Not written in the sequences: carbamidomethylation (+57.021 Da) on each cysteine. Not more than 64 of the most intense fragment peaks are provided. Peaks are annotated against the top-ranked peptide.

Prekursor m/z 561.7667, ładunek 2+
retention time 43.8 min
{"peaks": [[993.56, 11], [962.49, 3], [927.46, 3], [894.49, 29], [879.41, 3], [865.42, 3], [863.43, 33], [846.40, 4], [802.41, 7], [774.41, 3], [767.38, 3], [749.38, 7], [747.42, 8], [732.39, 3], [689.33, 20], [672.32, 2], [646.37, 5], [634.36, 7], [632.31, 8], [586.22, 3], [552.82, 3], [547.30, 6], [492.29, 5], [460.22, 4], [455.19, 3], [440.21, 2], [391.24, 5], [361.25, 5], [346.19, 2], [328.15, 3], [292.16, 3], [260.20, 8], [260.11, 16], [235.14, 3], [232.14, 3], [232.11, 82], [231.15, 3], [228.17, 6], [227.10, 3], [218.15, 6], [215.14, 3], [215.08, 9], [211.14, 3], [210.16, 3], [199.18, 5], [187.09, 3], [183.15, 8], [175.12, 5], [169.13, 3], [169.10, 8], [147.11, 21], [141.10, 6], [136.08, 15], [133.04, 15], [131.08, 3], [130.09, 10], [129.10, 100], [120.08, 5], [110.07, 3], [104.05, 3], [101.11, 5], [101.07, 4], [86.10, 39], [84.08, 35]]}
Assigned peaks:
147.11	y1
260.20	y2
391.24	y3
492.29	y4
634.36	y6
749.38	y7
863.43	y8
962.49	y9
260.11	b2
129.10	y1-18
130.09	y1-17
846.40	y8-17
133.04	a1
232.11	a2
84.08	immonium K-17
86.10	immonium L/I
101.11	immonium K
104.05	immonium M
Proposed peptide: CVNDAATMIK
Confidence: 99%
PTMs: only the fixed ones | Chemical formula: C45H79N13O16S2 | Precursor mass error: -1.8 ppm | Explained intensity: 61% | Bonds covered: 8 of 9 | Residues the ladder does not order: none

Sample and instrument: Cleaved with trypsin.